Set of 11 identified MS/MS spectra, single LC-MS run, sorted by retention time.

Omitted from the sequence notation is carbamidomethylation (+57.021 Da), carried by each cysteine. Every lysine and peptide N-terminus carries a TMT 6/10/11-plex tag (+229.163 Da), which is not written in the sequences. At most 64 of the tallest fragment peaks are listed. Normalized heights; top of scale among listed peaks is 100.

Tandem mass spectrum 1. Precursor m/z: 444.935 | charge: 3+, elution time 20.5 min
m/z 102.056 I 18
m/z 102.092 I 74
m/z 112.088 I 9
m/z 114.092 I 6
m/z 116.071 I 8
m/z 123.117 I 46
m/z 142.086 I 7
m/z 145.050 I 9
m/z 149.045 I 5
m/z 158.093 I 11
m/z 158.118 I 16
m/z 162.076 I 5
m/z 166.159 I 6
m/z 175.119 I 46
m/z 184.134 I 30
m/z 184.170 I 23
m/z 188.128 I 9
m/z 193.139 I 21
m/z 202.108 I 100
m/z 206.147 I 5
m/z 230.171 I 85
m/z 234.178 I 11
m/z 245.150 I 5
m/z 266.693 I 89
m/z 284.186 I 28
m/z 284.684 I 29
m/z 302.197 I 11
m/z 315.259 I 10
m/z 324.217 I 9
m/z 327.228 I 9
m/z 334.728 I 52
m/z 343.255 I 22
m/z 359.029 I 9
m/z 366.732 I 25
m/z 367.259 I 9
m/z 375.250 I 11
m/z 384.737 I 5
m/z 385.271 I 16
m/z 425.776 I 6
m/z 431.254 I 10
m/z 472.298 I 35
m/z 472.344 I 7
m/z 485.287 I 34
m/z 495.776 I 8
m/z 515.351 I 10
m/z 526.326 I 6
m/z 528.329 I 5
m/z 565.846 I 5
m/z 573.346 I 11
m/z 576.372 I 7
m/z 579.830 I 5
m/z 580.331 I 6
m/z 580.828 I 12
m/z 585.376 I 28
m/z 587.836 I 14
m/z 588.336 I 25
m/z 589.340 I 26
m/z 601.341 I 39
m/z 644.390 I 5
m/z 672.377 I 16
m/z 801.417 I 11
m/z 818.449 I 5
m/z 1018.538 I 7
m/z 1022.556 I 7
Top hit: LEEAERK [high, 95%]
Modifications: only the fixed ones; Backbone bonds with an ion: 5 of 6; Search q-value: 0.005; From protein: Max-interacting protein 1 (Mxi1, P50540); Location: 119-125
Ions assigned: y_2 2+ at 266.69 | y_4 2+ at 366.73 | y_5 2+ at 431.25 | y_6 2+ at 495.78 | b_1 at 343.26 | b_2 at 472.30 | b_3 at 601.34 | b_4 at 672.38 | b_5 at 801.42 | y_2-NH3 at 515.35 | y_3-NH3 at 644.39 | a_1 at 315.26 | a_3 at 573.35 | immonium E at 102.06 | immonium R-NH3 at 112.09 | cleaved tag at 230.17

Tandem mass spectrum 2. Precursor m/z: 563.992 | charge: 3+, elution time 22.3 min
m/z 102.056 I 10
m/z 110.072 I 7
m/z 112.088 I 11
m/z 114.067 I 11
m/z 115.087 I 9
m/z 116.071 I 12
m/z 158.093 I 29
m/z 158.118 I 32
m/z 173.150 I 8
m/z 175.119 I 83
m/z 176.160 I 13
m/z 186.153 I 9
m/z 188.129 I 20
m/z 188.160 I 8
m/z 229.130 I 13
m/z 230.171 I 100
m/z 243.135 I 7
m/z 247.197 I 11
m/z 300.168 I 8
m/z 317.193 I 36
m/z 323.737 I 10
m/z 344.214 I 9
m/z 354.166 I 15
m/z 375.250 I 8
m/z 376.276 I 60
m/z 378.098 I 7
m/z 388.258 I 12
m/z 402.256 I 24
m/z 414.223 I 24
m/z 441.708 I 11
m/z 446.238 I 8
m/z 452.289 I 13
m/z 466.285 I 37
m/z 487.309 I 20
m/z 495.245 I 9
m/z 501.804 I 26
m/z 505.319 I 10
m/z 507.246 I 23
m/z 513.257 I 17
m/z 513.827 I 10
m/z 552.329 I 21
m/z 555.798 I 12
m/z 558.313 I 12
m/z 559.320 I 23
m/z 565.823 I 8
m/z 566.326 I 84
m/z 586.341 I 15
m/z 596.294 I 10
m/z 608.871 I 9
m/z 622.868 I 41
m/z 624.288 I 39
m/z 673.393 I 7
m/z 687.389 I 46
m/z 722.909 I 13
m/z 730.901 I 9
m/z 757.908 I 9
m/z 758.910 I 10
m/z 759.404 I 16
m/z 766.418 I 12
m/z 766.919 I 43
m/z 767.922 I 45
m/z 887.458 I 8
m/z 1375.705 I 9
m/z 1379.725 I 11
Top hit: SKEQAELEAAR [very high, 99%]
Modifications: only the fixed ones; Backbone bonds with an ion: 8 of 10; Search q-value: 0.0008; From protein: Plectin (Plec, Q9QXS1); Location: 2106-2116
Ions assigned: y_1 at 175.12 | y_3 at 317.19 | y_4 at 446.24 | y_5 at 559.32 | y_7 at 759.40 | y_8 at 887.46 | b_3 2+ at 402.26 | b_4 2+ at 466.29 | b_5 2+ at 501.80 | b_6 2+ at 566.33 | b_7 2+ at 622.87 | b_8 2+ at 687.39 | b_9 2+ at 722.91 | y_1-NH3 at 158.09 | y_2-NH3 at 229.13 | y_3-NH3 at 300.17 | precursor-NH3 3+ at 558.31 | immonium E at 102.06 | immonium R-NH3 at 112.09 | cleaved tag at 230.17

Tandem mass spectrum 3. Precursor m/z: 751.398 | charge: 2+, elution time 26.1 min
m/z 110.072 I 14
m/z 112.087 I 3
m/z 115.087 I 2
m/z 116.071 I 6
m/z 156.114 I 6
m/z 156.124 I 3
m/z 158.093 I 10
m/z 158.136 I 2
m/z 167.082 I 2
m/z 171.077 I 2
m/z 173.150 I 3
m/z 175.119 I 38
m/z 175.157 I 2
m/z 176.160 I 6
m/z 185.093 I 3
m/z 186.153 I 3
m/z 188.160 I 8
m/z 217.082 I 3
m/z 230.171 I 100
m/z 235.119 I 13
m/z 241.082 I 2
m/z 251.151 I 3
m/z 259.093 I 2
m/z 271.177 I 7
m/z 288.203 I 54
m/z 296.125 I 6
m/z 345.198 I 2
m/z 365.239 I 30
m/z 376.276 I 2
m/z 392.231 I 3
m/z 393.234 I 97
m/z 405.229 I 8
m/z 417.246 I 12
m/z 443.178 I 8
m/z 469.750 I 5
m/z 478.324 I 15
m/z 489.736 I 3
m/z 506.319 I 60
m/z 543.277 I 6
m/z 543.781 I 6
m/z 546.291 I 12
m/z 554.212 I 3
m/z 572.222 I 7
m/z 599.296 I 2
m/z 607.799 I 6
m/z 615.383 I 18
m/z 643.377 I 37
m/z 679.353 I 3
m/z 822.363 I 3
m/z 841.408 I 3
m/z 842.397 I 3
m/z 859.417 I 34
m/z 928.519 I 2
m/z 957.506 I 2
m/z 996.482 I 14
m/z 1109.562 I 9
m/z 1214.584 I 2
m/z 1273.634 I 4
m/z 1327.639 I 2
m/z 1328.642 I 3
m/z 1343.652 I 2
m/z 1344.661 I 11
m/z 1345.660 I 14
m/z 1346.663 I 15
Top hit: YIHPSEEELR [very high, 99%]
Modifications: only the fixed ones; Backbone bonds with an ion: 7 of 9; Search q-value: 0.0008; From protein: Transmembrane protein 161A (Tmem161a, Q8VCA6); Location: 40-49
Ions assigned: y_1 at 175.12 | y_2 at 288.20 | y_3 at 417.25 | y_4 at 546.29 | y_7 at 859.42 | y_8 at 996.48 | y_9 at 1109.56 | b_1 at 393.23 | b_2 at 506.32 | b_3 at 643.38 | b_7 2+ at 543.28 | b_8 at 1214.58 | b_8 2+ at 607.80 | y_1-NH3 at 158.09 | y_2-NH3 at 271.18 | y_7-H2O at 841.41 | y_7-NH3 at 842.40 | y_8-H2O 2+ at 489.74 | b_5-H2O 2+ at 405.23 | b_6-H2O 2+ at 469.75 | a_1 at 365.24 | a_2 at 478.32 | a_3 at 615.38 | internal PS-H2O at 167.08 | internal PS at 185.09 | internal SE at 217.08 | internal HP at 235.12 | internal EE-H2O at 241.08 | internal IH at 251.15 | internal EE at 259.09 | internal PSEE at 443.18 | internal PSEEE at 572.22 | immonium H at 110.07 | immonium R-NH3 at 112.09 | cleaved tag at 230.17 | b_7 2+ isotope at 543.78

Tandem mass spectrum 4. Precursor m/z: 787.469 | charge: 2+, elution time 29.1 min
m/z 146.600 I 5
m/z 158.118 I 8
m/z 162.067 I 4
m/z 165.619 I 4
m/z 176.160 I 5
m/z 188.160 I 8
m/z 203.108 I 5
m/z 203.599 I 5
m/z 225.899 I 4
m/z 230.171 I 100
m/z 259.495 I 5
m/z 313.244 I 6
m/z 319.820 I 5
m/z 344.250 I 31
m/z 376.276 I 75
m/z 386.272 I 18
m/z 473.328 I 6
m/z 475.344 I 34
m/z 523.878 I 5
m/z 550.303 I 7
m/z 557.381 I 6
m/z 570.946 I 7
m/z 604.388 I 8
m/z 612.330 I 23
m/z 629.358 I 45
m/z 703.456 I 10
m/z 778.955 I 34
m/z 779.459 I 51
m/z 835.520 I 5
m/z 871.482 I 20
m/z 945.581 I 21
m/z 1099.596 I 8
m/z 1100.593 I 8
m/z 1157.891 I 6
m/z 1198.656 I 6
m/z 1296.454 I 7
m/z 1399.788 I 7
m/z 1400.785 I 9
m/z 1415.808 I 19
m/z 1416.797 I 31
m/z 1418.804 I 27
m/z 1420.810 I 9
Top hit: RQDLEVEVK [very high, 99%]
Modifications: only the fixed ones; Backbone bonds with an ion: 6 of 8; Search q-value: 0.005; From protein: Extended synaptotagmin-2 (Esyt2, Q3TZZ7); Location: 521-529
Ions assigned: y_1 at 376.28 | y_2 at 475.34 | y_3 at 604.39 | y_4 at 703.46 | y_6 at 945.58 | b_1 at 386.27 | b_3 at 629.36 | b_5 at 871.48 | b_7 at 1099.60 | b_7 2+ at 550.30 | b_8 at 1198.66 | b_3-NH3 at 612.33 | precursor-NH3 2+ at 778.96 | cleaved tag at 230.17 | precursor-NH3 2+ isotope at 779.46 | b_7 isotope at 1100.59

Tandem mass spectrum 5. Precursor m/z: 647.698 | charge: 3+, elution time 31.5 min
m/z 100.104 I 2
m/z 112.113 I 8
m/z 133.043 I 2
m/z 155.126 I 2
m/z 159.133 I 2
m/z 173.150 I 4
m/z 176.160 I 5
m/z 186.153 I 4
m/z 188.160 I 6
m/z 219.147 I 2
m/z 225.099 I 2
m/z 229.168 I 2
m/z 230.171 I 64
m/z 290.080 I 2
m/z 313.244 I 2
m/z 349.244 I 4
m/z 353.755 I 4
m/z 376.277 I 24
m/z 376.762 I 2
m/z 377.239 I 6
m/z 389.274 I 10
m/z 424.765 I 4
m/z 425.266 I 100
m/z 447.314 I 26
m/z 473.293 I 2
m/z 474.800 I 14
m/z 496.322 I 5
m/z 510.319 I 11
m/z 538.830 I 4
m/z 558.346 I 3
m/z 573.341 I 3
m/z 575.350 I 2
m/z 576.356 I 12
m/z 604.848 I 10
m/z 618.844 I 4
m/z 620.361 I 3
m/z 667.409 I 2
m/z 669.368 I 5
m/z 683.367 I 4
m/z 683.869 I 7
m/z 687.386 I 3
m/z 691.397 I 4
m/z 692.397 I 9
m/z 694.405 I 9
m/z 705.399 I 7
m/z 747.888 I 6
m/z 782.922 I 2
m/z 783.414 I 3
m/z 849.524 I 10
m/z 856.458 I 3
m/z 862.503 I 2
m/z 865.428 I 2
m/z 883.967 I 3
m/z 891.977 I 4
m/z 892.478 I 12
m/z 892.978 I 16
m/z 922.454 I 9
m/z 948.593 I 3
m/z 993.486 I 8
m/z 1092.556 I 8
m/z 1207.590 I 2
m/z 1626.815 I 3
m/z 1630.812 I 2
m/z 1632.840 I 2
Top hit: FKDVAGCEEAK [very high, 99%]
Modifications: only the fixed ones; Backbone bonds with an ion: 10 of 10; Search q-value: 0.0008; From protein: Mitochondrial inner membrane m-AAA protease component AFG3L2 (Afg3l2, Q8JZQ2); Location: 306-316
Ions assigned: y_1 at 376.28 | y_2 at 447.31 | y_3 at 576.36 | y_4 at 705.40 | y_5 at 865.43 | y_6 at 922.45 | y_7 at 993.49 | y_8 at 1092.56 | y_9 at 1207.59 | y_10 2+ at 782.92 | b_1 at 377.24 | b_3 at 849.52 | b_3 2+ at 425.27 | b_4 at 948.59 | b_4 2+ at 474.80 | b_5 2+ at 510.32 | b_6 2+ at 538.83 | b_7 2+ at 618.84 | b_8 2+ at 683.37 | b_9 2+ at 747.89 | y_3-H2O at 558.35 | y_4-H2O at 687.39 | a_1 at 349.24 | internal CE at 290.08 | internal KD at 473.29 | immonium C(cam) at 133.04 | cleaved tag at 230.17 | b_8 2+ isotope at 683.87

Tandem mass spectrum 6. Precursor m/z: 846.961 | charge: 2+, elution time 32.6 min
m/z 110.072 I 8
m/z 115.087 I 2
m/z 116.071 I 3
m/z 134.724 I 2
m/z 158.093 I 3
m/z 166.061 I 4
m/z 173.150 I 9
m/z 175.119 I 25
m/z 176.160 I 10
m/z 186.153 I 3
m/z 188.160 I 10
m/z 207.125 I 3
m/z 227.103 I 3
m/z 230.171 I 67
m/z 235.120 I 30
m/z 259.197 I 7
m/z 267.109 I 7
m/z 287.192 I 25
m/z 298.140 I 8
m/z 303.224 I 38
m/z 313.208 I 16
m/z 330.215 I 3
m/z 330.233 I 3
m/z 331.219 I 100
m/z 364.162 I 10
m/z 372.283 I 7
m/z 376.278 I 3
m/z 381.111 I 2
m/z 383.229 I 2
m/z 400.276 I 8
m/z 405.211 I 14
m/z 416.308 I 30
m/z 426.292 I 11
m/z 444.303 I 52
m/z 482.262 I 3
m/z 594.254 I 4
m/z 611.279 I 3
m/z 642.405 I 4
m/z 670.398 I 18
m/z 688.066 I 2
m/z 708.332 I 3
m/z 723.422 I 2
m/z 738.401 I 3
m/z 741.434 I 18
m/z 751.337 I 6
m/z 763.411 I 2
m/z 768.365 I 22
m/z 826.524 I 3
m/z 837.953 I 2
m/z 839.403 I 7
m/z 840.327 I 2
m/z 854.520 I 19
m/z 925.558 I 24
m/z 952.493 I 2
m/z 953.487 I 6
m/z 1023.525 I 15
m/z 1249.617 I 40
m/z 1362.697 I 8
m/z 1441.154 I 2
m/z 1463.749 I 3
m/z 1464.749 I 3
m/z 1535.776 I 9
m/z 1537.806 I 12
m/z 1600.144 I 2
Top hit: TLPEALAPHETER [very high, 99%]
Modifications: only the fixed ones; Backbone bonds with an ion: 8 of 12; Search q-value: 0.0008; From protein: NAD-dependent protein deacylase sirtuin-5, mitochondrial (Sirt5, Q8K2C6); Location: 296-308
Ions assigned: y_1 at 175.12 | y_3 at 405.21 | y_6 at 768.37 | y_7 at 839.40 | y_8 at 952.49 | y_9 at 1023.53 | y_11 at 1249.62 | y_12 at 1362.70 | b_1 at 331.22 | b_2 at 444.30 | b_4 at 670.40 | b_5 at 741.43 | b_6 at 854.52 | b_7 at 925.56 | y_1-NH3 at 158.09 | y_6-NH3 at 751.34 | b_2-H2O at 426.29 | b_5-H2O at 723.42 | a_1 at 303.22 | a_2 at 416.31 | a_4 at 642.41 | a_6 at 826.52 | precursor-H2O 2+ at 837.95 | internal PH-CO at 207.13 | internal PE at 227.10 | internal PH at 235.12 | internal HE at 267.11 | internal PEA at 298.14 | internal PHE at 364.16 | internal PEALA at 482.26 | internal PHETE at 594.25 | immonium H at 110.07 | cleaved tag at 230.17

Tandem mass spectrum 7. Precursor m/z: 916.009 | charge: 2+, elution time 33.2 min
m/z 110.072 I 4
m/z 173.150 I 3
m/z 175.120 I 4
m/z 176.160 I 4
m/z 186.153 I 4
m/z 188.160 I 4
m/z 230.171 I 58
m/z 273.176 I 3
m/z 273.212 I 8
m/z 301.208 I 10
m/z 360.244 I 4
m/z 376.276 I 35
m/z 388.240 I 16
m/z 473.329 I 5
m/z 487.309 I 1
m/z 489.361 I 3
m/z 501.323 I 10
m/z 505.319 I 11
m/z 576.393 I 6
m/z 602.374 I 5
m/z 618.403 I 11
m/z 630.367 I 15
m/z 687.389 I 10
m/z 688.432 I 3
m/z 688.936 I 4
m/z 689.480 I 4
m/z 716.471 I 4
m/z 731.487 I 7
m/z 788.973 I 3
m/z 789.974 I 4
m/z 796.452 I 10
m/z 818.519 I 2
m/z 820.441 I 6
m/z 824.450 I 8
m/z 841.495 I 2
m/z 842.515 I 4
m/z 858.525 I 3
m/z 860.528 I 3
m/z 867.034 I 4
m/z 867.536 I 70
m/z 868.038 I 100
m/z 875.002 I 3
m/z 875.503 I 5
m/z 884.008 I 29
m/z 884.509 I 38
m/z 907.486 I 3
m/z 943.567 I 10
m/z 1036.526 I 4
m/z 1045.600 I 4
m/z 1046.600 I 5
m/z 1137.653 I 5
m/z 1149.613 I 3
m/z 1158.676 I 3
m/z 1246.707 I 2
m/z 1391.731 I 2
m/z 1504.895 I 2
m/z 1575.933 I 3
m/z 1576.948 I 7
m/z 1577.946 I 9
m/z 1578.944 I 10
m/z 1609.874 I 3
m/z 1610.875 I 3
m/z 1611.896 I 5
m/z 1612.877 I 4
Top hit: ASLEGHM[+15.9949]EILEK [very high, 99%]
Modifications: oxidation on M7; Backbone bonds with an ion: 11 of 11; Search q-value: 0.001; From protein: Ankyrin repeat domain-containing protein 2 (Ankrd2, Q9WV06); Location: 157-168
Ions assigned: y_1 at 376.28 | y_2 at 505.32 | y_3 at 618.40 | y_4 at 731.49 | y_5 at 860.53 | b_1 at 301.21 | b_2 at 388.24 | b_3 at 501.32 | b_4 at 630.37 | b_5 at 687.39 | b_6 at 824.45 | y_2-H2O at 487.31 | y_5-H2O at 842.52 | y_6-CH4SO at 943.57 | y_8-CH4SO at 1137.65 | b_8-CH4SO at 1036.53 | b_9-CH4SO at 1149.61 | b_11-CH4SO at 1391.73 | a_1 at 273.21 | a_2 at 360.24 | a_3 at 473.33 | a_4 at 602.37 | a_6 at 796.45 | precursor-CH4SO 2+ at 884.01 | precursor-NH3 2+ at 907.49 | immonium H at 110.07 | cleaved tag at 230.17 | precursor-CH4SO 2+ isotope at 884.51

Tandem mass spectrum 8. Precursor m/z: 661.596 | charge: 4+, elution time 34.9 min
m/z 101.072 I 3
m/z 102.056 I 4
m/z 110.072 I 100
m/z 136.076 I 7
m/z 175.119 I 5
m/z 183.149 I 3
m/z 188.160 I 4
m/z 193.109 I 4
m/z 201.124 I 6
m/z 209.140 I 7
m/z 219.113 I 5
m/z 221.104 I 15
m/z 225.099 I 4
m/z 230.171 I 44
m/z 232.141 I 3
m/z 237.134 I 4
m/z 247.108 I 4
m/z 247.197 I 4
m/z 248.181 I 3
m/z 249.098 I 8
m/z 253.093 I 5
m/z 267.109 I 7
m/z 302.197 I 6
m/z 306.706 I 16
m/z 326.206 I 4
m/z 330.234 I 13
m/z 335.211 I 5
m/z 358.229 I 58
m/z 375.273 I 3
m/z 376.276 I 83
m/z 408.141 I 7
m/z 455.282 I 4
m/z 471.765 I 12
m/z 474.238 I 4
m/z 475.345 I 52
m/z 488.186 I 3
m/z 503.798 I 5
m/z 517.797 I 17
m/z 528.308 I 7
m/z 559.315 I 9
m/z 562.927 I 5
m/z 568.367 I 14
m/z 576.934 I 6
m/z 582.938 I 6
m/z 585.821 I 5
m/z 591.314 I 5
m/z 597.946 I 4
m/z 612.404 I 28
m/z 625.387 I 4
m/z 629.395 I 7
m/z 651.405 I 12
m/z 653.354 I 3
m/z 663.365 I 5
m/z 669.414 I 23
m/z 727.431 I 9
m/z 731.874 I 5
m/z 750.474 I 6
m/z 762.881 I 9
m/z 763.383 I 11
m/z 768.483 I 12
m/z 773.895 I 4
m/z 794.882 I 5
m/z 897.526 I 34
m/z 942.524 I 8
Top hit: QPLTVEHM[+15.9949]YEDISQDHVK [very high, 99%]
Modifications: oxidation on M8; Backbone bonds with an ion: 15 of 17; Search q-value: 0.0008; From protein: Ubiquitin-like-conjugating enzyme ATG3 (Atg3, Q9CPX6); Location: 225-242
Ions assigned: y_1 at 376.28 | y_2 at 475.35 | y_3 at 612.40 | y_3 2+ at 306.71 | y_4 at 727.43 | y_6 at 942.52 | y_6 2+ at 471.77 | y_7 2+ at 528.31 | y_8 2+ at 585.82 | y_10 2+ at 731.87 | b_1 at 358.23 | b_2 at 455.28 | b_3 at 568.37 | b_4 at 669.41 | b_5 at 768.48 | b_6 at 897.53 | b_7 2+ at 517.80 | b_8 2+ at 591.31 | b_11 2+ at 794.88 | b_4-H2O at 651.41 | b_5-H2O at 750.47 | a_1 at 330.23 | internal TV at 201.12 | internal HV-CO at 209.14 | internal DH-CO at 225.10 | internal HV at 237.13 | internal EH-H2O at 249.10 | internal DH at 253.09 | internal EH at 267.11 | internal YED at 408.14 | immonium Q at 101.07 | immonium E at 102.06 | immonium H at 110.07 | immonium Y at 136.08 | cleaved tag at 230.17

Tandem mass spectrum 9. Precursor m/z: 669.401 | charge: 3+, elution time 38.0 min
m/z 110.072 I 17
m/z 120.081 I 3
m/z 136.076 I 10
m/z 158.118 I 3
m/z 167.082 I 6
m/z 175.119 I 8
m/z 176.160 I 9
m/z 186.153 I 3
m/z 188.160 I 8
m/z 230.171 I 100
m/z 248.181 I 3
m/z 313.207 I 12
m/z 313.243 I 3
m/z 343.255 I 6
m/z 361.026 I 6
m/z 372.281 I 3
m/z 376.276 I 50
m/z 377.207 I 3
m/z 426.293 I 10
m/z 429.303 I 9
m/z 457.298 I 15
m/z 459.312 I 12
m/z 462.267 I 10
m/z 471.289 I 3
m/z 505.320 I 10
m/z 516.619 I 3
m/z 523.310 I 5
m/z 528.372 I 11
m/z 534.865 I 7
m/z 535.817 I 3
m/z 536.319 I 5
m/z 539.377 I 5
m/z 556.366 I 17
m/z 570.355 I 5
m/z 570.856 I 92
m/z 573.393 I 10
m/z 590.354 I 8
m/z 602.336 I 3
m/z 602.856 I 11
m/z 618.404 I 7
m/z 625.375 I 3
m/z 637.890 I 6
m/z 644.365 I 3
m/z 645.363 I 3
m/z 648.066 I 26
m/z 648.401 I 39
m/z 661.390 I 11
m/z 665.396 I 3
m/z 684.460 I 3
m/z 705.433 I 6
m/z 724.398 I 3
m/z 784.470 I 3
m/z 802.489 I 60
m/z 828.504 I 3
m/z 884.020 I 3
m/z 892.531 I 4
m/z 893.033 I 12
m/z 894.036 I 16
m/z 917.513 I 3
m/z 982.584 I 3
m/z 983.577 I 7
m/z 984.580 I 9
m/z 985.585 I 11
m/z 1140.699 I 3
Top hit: M[+15.9949]LIEKDPSLEK [very high, 98%]
Modifications: oxidation on M1; Backbone bonds with an ion: 8 of 10; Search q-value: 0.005; From protein: Periphilin-1 (Pphln1, Q8K2H1); Location: 332-342
Ions assigned: y_1 at 376.28 | y_2 at 505.32 | y_3 at 618.40 | y_4 at 705.43 | y_5 at 802.49 | y_6 at 917.51 | y_7 2+ at 637.89 | b_1 at 377.21 | b_6 2+ at 602.86 | b_2-CH4SO at 426.29 | b_3-CH4SO at 539.38 | b_6-CH4SO at 1140.70 | precursor-CH4SO 3+ at 648.07 | internal EKD at 602.34 | cleaved tag at 230.17 | precursor-CH4SO 3+ isotope at 648.40

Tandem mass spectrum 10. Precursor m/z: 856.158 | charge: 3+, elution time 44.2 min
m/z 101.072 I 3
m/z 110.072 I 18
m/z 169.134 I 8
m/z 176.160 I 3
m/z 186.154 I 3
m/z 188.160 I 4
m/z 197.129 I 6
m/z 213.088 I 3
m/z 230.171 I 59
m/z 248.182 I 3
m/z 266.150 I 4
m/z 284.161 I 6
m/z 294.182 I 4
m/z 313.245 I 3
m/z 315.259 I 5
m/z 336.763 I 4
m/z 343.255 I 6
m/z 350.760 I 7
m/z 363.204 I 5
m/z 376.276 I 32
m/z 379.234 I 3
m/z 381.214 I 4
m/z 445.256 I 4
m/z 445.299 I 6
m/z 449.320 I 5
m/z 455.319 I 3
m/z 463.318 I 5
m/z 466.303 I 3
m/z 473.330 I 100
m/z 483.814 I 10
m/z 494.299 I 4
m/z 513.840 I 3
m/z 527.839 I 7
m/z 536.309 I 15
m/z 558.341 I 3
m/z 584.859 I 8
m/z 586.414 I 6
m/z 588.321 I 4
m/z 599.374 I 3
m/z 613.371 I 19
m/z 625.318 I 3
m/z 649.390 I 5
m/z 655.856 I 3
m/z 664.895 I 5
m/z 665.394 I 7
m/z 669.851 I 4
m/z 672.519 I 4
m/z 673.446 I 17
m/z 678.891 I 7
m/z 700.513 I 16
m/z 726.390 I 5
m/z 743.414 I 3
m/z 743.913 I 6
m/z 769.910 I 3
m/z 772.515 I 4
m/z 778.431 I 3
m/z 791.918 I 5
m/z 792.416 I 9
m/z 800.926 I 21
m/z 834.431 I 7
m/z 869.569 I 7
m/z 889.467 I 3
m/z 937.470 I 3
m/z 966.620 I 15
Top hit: LKPQENGMEDPPVSLPK [very high, 99%]
Modifications: only the fixed ones; Backbone bonds with an ion: 15 of 16; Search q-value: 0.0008; From protein: Nucleolar protein 56 (Nop56, Q9D6Z1); Location: 484-500
Ions assigned: y_1 at 376.28 | y_2 at 473.33 | y_3 at 586.41 | y_4 at 673.45 | y_5 at 772.52 | y_6 at 869.57 | y_7 at 966.62 | y_7 2+ at 483.81 | b_1 at 343.26 | b_2 at 700.51 | b_2 2+ at 350.76 | b_4 2+ at 463.32 | b_5 2+ at 527.84 | b_6 2+ at 584.86 | b_7 2+ at 613.37 | b_8 2+ at 678.89 | b_9 2+ at 743.41 | b_10 2+ at 800.93 | y_2-H2O at 455.32 | b_10-H2O 2+ at 791.92 | b_10-NH3 2+ at 792.42 | b_12-NH3 2+ at 889.47 | a_1 at 315.26 | a_2 at 672.52 | internal PV-CO at 169.13 | internal PV at 197.13 | internal DP at 213.09 | internal PVS-H2O at 266.15 | internal PVS at 284.16 | internal PPV at 294.18 | internal PPVS at 381.21 | internal PPVSL at 494.30 | immonium Q at 101.07 | cleaved tag at 230.17 | b_9 2+ isotope at 743.91

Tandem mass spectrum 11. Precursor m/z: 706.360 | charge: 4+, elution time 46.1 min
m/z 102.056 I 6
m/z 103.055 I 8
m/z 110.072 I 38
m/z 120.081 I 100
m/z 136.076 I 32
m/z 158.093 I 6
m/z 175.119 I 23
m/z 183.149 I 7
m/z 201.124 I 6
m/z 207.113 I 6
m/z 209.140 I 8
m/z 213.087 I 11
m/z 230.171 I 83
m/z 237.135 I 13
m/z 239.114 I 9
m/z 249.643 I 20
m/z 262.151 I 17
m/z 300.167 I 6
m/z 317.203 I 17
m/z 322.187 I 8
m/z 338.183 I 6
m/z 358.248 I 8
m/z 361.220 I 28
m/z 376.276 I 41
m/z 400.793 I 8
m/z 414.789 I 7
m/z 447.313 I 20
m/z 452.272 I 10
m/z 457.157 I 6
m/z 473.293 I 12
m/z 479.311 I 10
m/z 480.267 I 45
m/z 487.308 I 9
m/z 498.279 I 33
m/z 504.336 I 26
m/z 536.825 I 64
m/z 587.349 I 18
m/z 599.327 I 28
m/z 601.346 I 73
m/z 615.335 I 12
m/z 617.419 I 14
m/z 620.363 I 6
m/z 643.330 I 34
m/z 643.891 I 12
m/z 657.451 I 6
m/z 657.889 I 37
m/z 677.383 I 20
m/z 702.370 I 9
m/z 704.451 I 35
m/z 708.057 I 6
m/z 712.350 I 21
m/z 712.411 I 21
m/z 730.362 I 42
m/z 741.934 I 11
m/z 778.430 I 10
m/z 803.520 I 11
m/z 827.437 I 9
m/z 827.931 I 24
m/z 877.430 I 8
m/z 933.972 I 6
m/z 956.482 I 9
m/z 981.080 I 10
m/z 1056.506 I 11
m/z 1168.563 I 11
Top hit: SYYSFTGFKDPDEDLTHVSR [very high, 99%]
Modifications: only the fixed ones; Backbone bonds with an ion: 14 of 19; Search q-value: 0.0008; From protein: T-cell activation inhibitor, mitochondrial (TCAIM, Q66JZ4); Location: 167-186
Ions assigned: y_1 at 175.12 | y_2 at 262.15 | y_3 at 361.22 | y_4 at 498.28 | y_4 2+ at 249.64 | y_5 at 599.33 | y_5 2+ at 300.17 | y_6 at 712.41 | y_7 at 827.44 | y_8 at 956.48 | y_10 at 1168.56 | b_1 at 317.20 | b_2 at 480.27 | b_3 at 643.33 | b_4 at 730.36 | b_5 at 877.43 | b_10 2+ at 827.93 | b_12 2+ at 933.97 | y_1-NH3 at 158.09 | b_4-H2O at 712.35 | a_2 at 452.27 | a_3 at 615.34 | a_4 at 702.37 | internal HV-CO at 209.14 | internal DP at 213.09 | internal HV at 237.14 | internal TH at 239.11 | internal THV at 338.18 | internal DPDE at 457.16 | internal KD at 473.29 | internal FKD at 620.36 | internal GFKD at 677.38 | immonium E at 102.06 | immonium H at 110.07 | immonium F at 120.08 | immonium Y at 136.08 | cleaved tag at 230.17

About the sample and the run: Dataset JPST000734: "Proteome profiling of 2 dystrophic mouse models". Species of origin: Mus musculus. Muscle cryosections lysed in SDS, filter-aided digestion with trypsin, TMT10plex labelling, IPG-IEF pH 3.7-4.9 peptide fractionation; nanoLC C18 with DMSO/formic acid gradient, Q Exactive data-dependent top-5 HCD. Recorded for this sample: strain: C57BL/6 background; material: tibialis anterior muscle; health: mixed: healthy and Duchenne muscular dystrophy models; time: 80 weeks of age; multiplexed genotypes: wild type, mdx, mdx52 (3 mice each); fraction: IEF fraction 66. Digestion: trypsin. Fragmentation: HCD; instrument: Q Exactive.